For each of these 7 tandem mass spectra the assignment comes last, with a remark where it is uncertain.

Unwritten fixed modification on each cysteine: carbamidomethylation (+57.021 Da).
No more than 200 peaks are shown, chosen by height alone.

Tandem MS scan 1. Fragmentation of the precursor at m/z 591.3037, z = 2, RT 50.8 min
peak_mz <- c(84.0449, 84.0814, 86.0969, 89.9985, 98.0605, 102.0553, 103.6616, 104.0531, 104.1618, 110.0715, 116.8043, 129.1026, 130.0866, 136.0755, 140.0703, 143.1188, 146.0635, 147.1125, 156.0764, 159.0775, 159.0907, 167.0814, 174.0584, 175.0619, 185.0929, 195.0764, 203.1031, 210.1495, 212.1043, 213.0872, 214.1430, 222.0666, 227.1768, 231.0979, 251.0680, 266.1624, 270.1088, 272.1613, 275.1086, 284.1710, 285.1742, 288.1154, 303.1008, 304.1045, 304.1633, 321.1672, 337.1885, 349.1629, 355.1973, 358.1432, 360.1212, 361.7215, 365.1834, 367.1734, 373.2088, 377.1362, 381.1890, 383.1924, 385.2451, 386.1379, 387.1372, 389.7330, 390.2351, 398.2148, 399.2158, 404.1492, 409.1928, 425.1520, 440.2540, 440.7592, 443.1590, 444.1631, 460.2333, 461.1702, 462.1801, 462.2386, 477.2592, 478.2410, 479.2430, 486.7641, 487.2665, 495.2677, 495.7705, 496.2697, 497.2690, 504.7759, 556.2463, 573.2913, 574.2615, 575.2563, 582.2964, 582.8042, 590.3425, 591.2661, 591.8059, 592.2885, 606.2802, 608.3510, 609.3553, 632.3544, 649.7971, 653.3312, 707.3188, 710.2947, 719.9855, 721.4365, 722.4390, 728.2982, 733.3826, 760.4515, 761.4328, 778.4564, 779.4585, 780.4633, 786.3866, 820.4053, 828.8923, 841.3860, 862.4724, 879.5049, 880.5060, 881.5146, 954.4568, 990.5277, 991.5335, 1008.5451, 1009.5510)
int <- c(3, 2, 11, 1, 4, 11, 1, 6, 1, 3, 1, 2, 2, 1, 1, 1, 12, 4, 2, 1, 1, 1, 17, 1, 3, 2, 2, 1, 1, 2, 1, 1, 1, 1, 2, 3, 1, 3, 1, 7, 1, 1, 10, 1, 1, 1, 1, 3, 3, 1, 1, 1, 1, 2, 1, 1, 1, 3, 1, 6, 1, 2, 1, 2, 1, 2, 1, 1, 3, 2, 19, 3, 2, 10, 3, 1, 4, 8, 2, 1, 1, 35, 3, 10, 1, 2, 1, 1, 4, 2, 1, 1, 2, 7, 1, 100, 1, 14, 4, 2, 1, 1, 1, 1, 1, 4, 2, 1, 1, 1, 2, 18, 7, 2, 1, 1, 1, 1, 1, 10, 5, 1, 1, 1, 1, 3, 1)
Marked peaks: 147.1125 y1, 284.1710 y2, 398.2148 y3, 495.2677 y4, 608.3510 y5, 721.4365 y6, 778.4564 y7, 389.7330 y7^2, 879.5049 y8, 440.2540 y8^2, 1008.5451 y9, 504.7759 y9^2, 174.0584 b1, 303.1008 b2, 404.1492 b3, 461.1702 b4, 129.1026 y1-H2O, 130.0866 y1-NH3, 266.1624 y2-H2O, 381.1890 y3-NH3, 477.2592 y4-H2O, 478.2410 y4-NH3, 761.4328 y7-NH3, 862.4724 y8-NH3, 990.5277 y9-H2O, 386.1379 b3-H2O, 443.1590 b4-H2O, 556.2463 b5-H2O, 146.0635 a1, 275.1086 a2, 582.2964 precursor-H2O^2, 159.0775 internal-TG, 203.1031 internal-ET-CO, 212.1043 internal-PN, 213.0872 internal-ET-H2O, 227.1768 internal-LL, 231.0979 internal-ET, 272.1613 internal-TGL, 349.1629 internal-PNH, 385.2451 internal-TGLL, 84.0449 Imm-E-H2O, 84.0814 Imm-K-NH3, 86.0969 Imm-L/I, 102.0553 Imm-E, 104.0531 Imm-M, 110.0715 Imm-H, 175.0619 b1+i, 285.1742 y2+i, 304.1045 b2+i, 387.1372 b3-H2O+i, 390.2351 y7^2+i, 399.2158 y3+i, 440.7592 y8^2+i, 444.1631 b4-H2O+i, 479.2430 y4-NH3+i, 496.2697 y4+i, 497.2690 y4+2i, 609.3553 y5+i, 722.4390 y6+i, 779.4585 y7+i, 780.4633 y7+2i, 880.5060 y8+i, 881.5146 y8+2i, 991.5335 y9-H2O+i, 1009.5510 y9+i
First choice: [Acetyl]-METGLLPNHK [99%]

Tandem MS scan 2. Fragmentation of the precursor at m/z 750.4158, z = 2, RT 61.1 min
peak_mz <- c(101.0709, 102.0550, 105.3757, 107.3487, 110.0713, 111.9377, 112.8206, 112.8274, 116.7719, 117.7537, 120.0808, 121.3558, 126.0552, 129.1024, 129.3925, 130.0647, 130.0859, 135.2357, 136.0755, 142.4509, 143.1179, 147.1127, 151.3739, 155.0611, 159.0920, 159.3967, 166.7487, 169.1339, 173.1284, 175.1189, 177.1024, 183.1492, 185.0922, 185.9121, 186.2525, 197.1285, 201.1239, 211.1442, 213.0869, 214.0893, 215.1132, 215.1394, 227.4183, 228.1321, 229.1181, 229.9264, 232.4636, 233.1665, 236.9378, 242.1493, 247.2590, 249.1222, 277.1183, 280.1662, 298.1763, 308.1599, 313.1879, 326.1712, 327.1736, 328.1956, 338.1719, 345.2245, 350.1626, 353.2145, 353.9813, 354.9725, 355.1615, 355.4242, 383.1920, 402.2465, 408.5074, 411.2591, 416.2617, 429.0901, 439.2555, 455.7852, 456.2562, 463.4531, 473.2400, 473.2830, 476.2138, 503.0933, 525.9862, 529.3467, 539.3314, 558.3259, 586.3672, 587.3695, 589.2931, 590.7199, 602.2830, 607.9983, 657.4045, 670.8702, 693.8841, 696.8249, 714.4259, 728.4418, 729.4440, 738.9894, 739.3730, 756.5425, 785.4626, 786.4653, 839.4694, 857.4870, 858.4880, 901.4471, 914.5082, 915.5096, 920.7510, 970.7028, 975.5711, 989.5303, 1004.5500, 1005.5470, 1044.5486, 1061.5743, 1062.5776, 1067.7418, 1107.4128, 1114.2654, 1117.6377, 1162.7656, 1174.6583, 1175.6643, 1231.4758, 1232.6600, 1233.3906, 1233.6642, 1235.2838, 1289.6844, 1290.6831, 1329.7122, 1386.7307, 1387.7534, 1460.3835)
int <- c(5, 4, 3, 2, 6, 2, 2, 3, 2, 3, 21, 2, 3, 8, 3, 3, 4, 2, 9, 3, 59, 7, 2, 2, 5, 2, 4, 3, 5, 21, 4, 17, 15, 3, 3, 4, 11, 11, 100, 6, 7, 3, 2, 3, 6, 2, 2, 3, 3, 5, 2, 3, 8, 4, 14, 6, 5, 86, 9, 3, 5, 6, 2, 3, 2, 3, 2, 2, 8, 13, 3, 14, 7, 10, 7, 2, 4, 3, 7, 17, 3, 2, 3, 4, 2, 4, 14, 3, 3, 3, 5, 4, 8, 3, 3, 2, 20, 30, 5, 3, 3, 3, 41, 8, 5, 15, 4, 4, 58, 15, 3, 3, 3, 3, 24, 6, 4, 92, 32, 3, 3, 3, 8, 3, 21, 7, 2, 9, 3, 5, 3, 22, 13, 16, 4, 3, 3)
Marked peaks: 345.2245 y3, 402.2465 y4, 473.2830 y5, 586.3672 y6, 714.4259 y7, 785.4626 y8, 914.5082 y9, 1061.5743 y10, 1174.6583 y11, 1289.6844 y12, 1386.7307 y13, 211.1442 b2, 326.1712 b3, 439.2555 b4, 215.1132 y2-NH3, 328.1956 y3-NH3, 456.2562 y5-NH3, 1044.5486 y10-NH3, 308.1599 b3-H2O, 183.1492 a2, 298.1763 a3, 411.2591 a4, 185.0922 internal-PD-CO, 201.1239 internal-DI-CO, 213.0869 internal-PD, 229.1181 internal-DI, 242.1493 internal-QI, 249.1222 internal-FE-CO, 277.1183 internal-FE, 313.1879 internal-AQI, 473.2400 internal-PDIF, 476.2138 internal-FEAQ, 602.2830 internal-PDIFE, 101.0709 Imm-Q, 102.0550 Imm-E, 120.0808 Imm-F, 214.0893 internal-PD+i, 327.1736 b3+i, 587.3695 y6+i, 786.4653 y8+i, 915.5096 y9+i, 1062.5776 y10+i, 1175.6643 y11+i, 1290.6831 y12+i
First choice: LPDIFEAQIAGLRG [99%]

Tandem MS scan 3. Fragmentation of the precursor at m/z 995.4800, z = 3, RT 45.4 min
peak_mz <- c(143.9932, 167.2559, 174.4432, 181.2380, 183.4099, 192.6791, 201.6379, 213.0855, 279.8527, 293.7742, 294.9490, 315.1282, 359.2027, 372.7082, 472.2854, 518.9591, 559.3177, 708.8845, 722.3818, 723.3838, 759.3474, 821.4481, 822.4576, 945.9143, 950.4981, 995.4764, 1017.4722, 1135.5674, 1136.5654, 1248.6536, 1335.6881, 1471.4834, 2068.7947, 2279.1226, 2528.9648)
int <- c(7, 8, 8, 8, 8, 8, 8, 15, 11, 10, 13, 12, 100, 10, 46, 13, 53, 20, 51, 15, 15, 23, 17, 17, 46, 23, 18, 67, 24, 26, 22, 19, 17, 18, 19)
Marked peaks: 359.2027 y3, 472.2854 y4, 559.3177 y5, 722.3818 y6, 821.4481 y7, 950.4981 y8, 1135.5674 y10, 1248.6536 y11, 1335.6881 y12, 315.1282 internal-NAE, 723.3838 y6+i, 822.4576 y7+i, 1136.5654 y10+i
First choice: VGNNPYATTEGNSTELSINAEVYSLPSR at M+1 [80%] / none of these [20%]

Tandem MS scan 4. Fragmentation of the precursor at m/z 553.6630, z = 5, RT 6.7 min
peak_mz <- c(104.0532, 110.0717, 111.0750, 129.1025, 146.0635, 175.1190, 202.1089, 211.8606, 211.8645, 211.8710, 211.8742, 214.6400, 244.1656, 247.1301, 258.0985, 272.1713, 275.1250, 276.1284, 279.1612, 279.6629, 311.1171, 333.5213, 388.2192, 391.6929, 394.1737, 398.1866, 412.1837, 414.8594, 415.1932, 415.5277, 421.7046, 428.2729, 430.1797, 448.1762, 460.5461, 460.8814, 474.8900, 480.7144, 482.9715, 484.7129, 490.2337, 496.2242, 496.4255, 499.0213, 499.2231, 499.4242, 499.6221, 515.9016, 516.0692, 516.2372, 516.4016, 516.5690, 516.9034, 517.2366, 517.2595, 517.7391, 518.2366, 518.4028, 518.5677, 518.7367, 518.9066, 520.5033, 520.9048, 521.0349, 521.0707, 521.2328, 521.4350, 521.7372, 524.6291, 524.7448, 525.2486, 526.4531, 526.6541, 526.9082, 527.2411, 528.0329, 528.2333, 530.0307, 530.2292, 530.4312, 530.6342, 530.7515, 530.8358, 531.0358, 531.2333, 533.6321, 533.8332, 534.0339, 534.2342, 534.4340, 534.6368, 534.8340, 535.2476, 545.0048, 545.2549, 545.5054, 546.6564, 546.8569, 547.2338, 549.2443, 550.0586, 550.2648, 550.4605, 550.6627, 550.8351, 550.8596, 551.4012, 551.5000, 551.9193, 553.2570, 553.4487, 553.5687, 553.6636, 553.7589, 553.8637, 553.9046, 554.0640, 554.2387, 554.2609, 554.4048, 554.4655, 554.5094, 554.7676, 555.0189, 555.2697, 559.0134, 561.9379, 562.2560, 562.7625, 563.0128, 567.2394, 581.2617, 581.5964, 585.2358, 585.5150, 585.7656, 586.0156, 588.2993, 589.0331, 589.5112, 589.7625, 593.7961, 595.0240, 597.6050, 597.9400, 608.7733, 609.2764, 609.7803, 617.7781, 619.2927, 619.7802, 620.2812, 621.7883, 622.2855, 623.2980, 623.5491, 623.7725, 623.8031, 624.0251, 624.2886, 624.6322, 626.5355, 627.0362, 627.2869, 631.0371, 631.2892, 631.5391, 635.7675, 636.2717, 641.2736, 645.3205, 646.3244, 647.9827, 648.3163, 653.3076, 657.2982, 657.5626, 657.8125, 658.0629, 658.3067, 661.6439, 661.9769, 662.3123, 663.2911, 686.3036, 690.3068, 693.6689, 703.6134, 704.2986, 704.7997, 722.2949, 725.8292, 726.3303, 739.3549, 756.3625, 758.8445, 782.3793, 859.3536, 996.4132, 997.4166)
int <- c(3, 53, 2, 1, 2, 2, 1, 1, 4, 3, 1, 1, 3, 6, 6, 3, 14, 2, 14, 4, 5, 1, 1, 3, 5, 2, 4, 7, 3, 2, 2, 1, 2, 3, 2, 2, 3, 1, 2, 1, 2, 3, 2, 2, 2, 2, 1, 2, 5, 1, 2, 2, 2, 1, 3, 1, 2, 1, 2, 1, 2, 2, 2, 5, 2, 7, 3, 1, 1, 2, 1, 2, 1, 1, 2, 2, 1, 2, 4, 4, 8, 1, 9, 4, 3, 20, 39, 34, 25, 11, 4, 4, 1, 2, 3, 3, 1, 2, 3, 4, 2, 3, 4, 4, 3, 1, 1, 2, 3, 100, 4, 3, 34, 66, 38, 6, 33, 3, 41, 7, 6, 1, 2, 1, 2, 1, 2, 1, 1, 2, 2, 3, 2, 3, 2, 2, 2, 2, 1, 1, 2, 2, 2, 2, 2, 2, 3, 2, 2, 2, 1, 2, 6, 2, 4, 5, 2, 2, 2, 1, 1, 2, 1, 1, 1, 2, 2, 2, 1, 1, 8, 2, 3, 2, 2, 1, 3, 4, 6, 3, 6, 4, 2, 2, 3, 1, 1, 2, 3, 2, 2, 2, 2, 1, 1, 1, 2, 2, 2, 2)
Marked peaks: 244.1656 y2, 388.2192 y4, 517.2595 y5, 588.2993 y6, 645.3205 y7, 782.3793 y8, 391.6929 y8^2, 593.7961 y11^2, 647.9827 y17^3, 693.6689 y18^3, 739.3549 y19^3, 275.1250 b2, 412.1837 b3, 549.2443 b4, 686.3036 b5, 480.7144 b7^2, 608.7733 b9^2, 657.2982 b10^2, 725.8292 b11^2, 526.9082 b12^3, 581.2617 b13^3, 661.6439 b15^3, 129.1025 y1-H2O, 394.1737 b3-H2O, 247.1301 a2, 658.3067 a5, 550.0586 precursor-H2O^5, 553.6636 precursor^5, 110.0717 Imm-H, 111.0750 Imm-H+i, 276.1284 b2+i, 527.2411 b12^3+i, 553.8637 precursor^5+i, 554.0640 precursor^5+2i, 554.2609 precursor^5+3i, 581.5964 b13^3+i, 609.2764 b9^2+i, 609.7803 b9^2+2i, 646.3244 y7+i, 648.3163 y17^3+i, 661.9769 b15^3+i, 662.3123 b15^3+2i, 726.3303 b11^2+i
First choice: HHHHHHHQQPHQYLQHGAEGSPK [99%]

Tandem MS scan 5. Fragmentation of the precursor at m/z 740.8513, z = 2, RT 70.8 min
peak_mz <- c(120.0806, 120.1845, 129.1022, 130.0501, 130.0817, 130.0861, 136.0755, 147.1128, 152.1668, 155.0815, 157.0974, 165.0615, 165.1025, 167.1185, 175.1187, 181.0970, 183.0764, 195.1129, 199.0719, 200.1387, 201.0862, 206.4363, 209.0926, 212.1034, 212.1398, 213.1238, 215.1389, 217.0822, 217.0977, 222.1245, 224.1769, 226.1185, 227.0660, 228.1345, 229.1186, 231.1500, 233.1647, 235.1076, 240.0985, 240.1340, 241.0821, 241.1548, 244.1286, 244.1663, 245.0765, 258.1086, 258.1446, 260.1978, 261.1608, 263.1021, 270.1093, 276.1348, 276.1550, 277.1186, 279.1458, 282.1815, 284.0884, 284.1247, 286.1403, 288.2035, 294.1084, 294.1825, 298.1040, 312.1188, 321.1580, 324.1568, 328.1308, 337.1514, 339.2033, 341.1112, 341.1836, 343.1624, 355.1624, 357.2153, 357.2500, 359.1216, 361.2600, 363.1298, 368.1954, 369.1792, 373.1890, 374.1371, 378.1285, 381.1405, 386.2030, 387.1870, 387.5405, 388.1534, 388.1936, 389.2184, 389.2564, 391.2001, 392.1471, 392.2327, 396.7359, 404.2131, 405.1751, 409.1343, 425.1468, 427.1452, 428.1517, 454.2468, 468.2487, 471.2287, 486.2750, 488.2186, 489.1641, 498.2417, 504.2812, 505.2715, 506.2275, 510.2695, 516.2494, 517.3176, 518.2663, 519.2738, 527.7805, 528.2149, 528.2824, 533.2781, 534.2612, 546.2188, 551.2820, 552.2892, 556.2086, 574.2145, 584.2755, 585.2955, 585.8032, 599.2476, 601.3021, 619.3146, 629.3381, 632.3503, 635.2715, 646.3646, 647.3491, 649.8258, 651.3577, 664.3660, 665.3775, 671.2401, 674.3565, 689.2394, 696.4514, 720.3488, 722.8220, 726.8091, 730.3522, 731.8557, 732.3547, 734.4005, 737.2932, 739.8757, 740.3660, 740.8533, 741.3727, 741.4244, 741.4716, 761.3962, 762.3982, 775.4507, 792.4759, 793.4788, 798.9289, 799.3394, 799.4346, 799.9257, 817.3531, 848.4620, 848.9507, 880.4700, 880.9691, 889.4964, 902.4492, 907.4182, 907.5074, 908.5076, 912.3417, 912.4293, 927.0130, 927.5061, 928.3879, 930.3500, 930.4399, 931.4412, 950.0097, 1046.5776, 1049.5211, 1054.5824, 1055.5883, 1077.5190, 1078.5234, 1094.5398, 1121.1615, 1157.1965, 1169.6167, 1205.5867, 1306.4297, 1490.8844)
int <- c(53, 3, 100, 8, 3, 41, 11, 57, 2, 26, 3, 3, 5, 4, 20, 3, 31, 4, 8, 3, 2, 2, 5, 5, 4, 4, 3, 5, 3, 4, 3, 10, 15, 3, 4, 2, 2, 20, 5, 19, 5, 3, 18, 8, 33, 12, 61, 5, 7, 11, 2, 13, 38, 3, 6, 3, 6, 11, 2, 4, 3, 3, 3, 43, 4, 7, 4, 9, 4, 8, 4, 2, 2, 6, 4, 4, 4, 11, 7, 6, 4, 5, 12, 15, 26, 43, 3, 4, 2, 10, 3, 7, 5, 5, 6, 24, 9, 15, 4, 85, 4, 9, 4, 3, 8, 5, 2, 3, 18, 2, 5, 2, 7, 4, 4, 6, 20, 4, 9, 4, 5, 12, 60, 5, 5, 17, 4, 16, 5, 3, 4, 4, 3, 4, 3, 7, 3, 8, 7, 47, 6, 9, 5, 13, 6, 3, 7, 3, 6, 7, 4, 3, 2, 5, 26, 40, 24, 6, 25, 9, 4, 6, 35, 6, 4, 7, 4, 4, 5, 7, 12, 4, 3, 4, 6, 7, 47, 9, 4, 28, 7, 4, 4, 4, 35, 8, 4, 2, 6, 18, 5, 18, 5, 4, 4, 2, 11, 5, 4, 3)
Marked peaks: 147.1128 y1, 276.1550 y2, 404.2131 y3, 551.2820 y4, 664.3660 y5, 396.7359 y6^2, 454.2468 y7^2, 527.7805 y8^2, 585.2955 y9^2, 183.0764 b2, 312.1188 b3, 427.1452 b4, 574.2145 b5, 689.2394 b6, 129.1022 y1-H2O, 130.0861 y1-NH3, 258.1446 y2-H2O, 386.2030 y3-H2O, 387.1870 y3-NH3, 534.2612 y4-NH3, 519.2738 y8-NH3^2, 294.1084 b3-H2O, 409.1343 b4-H2O, 556.2086 b5-H2O, 155.0815 a2, 284.1247 a3, 546.2188 a5, 740.8533 precursor^2, 201.0862 internal-AE, 217.0822 internal-ED-CO, 227.0660 internal-ED-H2O, 233.1647 internal-LF-CO, 235.1076 internal-DF-CO, 240.0985 internal-QE-H2O, 244.1286 internal-DK, 245.0765 internal-ED, 258.1086 internal-QE, 261.1608 internal-LF, 263.1021 internal-DF, 276.1348 internal-FQ, 357.2153 internal-DKL, 374.1371 internal-EDF-H2O, 378.1285 internal-DFD, 389.2184 internal-LFQ, 389.2564 internal-KLF, 391.2001 internal-FDK, 392.1471 internal-EDF, 405.1751 internal-FQE, 504.2812 internal-FDKL, 506.2275 internal-DFDK, 120.0806 Imm-F, 388.1936 y3-NH3+i, 428.1517 b4+i, 528.2824 y8^2+i, 552.2892 y4+i
First choice: [Gln->pyro-Glu]-QAEDFDKLFQEK [99%]

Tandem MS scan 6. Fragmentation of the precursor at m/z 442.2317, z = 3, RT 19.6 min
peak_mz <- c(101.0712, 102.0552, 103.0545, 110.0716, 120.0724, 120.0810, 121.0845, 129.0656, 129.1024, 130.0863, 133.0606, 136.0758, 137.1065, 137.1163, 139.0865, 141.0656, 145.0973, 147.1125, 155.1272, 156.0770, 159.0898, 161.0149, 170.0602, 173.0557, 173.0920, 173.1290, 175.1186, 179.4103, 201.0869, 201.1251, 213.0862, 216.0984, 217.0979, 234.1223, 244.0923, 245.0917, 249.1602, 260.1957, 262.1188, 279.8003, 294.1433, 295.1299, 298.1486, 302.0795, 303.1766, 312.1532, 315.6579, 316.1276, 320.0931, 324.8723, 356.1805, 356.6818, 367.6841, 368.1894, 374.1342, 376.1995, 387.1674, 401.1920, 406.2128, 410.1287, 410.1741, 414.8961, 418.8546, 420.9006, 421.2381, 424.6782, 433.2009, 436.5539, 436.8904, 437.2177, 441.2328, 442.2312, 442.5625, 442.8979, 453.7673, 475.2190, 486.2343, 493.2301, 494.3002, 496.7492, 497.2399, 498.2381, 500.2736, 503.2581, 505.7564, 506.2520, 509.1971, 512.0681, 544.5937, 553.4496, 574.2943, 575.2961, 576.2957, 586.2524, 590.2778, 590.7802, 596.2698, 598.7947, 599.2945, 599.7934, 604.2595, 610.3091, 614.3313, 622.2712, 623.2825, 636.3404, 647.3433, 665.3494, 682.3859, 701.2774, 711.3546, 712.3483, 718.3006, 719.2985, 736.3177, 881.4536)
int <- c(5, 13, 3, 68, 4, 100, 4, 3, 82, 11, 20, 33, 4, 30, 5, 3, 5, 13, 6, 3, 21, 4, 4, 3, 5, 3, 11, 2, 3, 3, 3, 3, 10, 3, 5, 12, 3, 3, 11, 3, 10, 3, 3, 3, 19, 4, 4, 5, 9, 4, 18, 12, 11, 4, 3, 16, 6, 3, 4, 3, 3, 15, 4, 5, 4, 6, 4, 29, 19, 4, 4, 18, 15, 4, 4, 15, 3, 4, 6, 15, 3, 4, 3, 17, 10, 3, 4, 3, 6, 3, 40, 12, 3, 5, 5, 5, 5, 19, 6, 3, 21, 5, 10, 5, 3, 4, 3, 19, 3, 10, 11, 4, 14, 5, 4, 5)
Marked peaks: 175.1186 y1, 303.1766 y2, 503.2581 y4, 574.2943 y5, 711.3546 y6, 356.1805 y6^2, 881.4536 y8, 505.7564 y9^2, 598.7947 y10^2, 614.3313 b5, 376.1995 b6^2, 486.2343 y4-NH3, 496.7492 y9-H2O^2, 497.2399 y9-NH3^2, 590.2778 y10-NH3^2, 498.2381 b4-NH3, 367.6841 b6-NH3^2, 436.5539 precursor-NH3^3, 442.2312 precursor^3, 387.1674 internal-WEA, 437.2177 internal-EAVH, 101.0712 Imm-Q, 102.0552 Imm-E, 110.0716 Imm-H, 159.0898 Imm-W, 356.6818 y6^2+i, 368.1894 b6-NH3^2+i, 436.8904 precursor-NH3^3+i, 442.5625 precursor^3+i, 442.8979 precursor^3+2i, 575.2961 y5+i, 576.2957 y5+2i, 590.7802 y10-NH3^2+i, 599.2945 y10^2+i, 599.7934 y10^2+2i
First choice: KWEAVHAAEQR [99%]

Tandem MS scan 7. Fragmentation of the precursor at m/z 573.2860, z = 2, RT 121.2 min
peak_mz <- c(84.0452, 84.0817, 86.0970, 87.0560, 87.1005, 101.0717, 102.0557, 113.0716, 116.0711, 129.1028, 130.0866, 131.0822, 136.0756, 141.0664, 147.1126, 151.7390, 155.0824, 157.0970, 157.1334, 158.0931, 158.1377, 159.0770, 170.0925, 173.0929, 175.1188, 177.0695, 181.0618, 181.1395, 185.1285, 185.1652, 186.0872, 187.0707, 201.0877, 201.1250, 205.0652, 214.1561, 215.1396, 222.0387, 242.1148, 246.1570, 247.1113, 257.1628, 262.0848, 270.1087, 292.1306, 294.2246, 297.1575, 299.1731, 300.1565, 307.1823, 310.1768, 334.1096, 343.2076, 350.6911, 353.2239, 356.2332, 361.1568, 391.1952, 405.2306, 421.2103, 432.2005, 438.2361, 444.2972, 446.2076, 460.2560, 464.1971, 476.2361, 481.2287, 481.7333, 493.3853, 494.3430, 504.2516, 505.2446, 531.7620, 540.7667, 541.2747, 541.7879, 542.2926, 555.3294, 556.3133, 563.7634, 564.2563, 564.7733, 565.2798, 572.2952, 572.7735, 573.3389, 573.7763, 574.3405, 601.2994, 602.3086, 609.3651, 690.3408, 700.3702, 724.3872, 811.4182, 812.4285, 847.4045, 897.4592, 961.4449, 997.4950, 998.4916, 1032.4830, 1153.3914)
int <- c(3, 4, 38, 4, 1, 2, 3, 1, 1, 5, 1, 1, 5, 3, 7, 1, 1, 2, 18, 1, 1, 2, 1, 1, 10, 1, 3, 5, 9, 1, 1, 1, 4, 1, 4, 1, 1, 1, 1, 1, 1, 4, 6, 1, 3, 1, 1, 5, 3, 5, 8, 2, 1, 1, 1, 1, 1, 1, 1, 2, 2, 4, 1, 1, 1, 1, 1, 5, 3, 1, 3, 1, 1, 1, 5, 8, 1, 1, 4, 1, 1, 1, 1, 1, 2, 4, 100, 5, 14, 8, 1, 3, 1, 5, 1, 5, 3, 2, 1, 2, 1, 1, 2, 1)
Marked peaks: 147.1126 y1, 310.1768 y2, 438.2361 y3, 601.2994 y4, 700.3702 y5, 350.6911 y5^2, 847.4045 y6, 961.4449 y7, 481.2287 y7^2, 1032.4830 y8, 185.1285 b2, 299.1731 b3, 446.2076 b4, 129.1028 y1-H2O, 130.0866 y1-NH3, 421.2103 y3-NH3, 157.1334 a2, 564.7733 precursor-NH3^2, 158.0931 internal-AN-CO, 186.0872 internal-AN, 247.1113 internal-M[Oxidation]V, 262.0848 internal-NM[Oxidation], 292.1306 internal-YQ, 361.1568 internal-NM[Oxidation]V, 391.1952 internal-VYQ, 84.0452 Imm-Q-NH3, 84.0817 Imm-K-NH3, 86.0970 Imm-L/I, 87.0560 Imm-N, 101.0717 Imm-Q, 136.0756 Imm-Y, 87.1005 Imm-L/I+i, 158.1377 a2+i, 481.7333 y7^2+i, 565.2798 precursor-NH3^2+i, 602.3086 y4+i
First choice: LANM[Oxidation]VYQYK [99%]

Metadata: The sample was sourced from Homo sapiens. Fragmentation: HCD.